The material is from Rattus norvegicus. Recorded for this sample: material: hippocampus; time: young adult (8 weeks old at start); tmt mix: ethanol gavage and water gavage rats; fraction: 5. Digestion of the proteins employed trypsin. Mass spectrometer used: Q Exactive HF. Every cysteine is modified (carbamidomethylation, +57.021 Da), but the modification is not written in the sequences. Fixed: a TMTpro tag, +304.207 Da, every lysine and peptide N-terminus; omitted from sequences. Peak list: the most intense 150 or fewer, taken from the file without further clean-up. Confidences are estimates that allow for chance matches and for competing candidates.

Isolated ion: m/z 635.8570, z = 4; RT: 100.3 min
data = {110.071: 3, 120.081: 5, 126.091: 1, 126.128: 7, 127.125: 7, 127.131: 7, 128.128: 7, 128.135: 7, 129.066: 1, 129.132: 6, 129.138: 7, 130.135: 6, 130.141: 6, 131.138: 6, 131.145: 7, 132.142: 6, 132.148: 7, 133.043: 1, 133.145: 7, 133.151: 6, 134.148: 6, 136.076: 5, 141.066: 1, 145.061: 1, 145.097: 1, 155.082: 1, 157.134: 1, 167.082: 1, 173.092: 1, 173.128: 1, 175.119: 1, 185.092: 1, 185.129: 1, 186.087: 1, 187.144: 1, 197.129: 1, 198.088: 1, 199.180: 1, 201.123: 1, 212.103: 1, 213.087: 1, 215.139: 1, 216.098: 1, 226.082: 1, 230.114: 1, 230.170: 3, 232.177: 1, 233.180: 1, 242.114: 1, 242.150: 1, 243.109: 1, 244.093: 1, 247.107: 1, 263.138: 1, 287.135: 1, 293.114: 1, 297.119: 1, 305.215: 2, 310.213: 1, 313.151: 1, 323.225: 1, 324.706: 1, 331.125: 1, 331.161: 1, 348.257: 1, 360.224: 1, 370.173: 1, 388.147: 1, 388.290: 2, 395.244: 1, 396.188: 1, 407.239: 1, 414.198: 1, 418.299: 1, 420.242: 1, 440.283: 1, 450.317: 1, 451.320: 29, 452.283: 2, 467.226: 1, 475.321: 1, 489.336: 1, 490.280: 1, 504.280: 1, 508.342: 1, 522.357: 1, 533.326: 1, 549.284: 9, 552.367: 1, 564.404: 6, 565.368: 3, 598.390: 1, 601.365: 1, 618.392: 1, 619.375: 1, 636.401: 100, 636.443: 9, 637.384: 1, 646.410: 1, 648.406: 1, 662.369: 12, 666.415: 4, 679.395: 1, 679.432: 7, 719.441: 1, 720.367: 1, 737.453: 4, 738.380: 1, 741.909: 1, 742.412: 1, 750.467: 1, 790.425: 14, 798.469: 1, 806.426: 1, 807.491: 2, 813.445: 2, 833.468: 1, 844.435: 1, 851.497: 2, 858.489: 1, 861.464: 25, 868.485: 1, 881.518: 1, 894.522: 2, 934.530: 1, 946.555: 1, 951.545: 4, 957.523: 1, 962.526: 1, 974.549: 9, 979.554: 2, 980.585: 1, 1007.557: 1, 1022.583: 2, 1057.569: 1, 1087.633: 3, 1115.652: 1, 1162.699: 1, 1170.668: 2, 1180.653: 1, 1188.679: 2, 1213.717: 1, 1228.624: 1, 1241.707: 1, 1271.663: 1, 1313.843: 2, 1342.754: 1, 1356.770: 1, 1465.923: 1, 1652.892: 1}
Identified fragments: y1 at 451.320 | y2 at 564.404 | y3 at 679.432 | y4 at 807.491 | y5 at 894.522 | y6 at 951.545 | y7 at 1022.583 | y9 at 1180.653 | b1 at 420.242 | b2 at 549.284 | b3 at 662.369 | b4 at 790.425 | b5 at 861.464 | b6 at 974.549 | b7 at 1087.633 | b8 at 1188.679 | y4-H2O^2+ at 395.244 | b5-NH3 at 844.435 | b6-NH3 at 957.523 | b8-H2O at 1170.668 | b9-H2O at 1241.707 | b10-H2O at 1342.754 | a5 at 833.468 | a6 at 946.555 | int(AG) at 129.066 | int(GS) at 145.061 | int(TA-CO) at 145.097 | int(TA-H2O) at 155.082 | int(AL-CO) at 157.134 | int(TA) at 173.092 | int(AL) at 185.129 | int(LT-CO) at 187.144 | int(LT-H2O) at 197.129 | int(SQ-H2O) at 198.088 | int(ATG-H2O) at 212.103 | int(LT) at 215.139 | int(SQ) at 216.098 | int(ATG) at 230.114 | int(LQ) at 242.150 | int(QD) at 244.093 | int(GTAG) at 287.135 | int(SQD) at 331.125 | int(TATG) at 331.161 | int(GSQD) at 388.147 | cleaved tag at 305.215 | reporter ion at 126.128 | reporter ion at 127.125 | reporter ion at 127.131 | reporter ion at 128.128 | reporter ion at 128.135 | reporter ion at 129.132 | reporter ion at 129.138 | reporter ion at 130.135 | reporter ion at 130.141 | reporter ion at 131.138 | reporter ion at 131.145 | reporter ion at 132.142 | reporter ion at 132.148 | reporter ion at 133.145 | reporter ion at 133.151 | reporter ion at 134.148
Matches:
#1 DELQALLTATGTAGSQDIK: 99%
PTMs: only the fixed ones
Formula: C97[13C]14H188N24[15N]4O38
Mass error: -0.1 ppm
Matched intensity: 56%
Cleavages seen: 16 of 18
Source protein: Alpha-1-syntrophin (Snta1, A0A8J8Y1B9)
Protein positions: 271-289
Taxon: Rattus norvegicus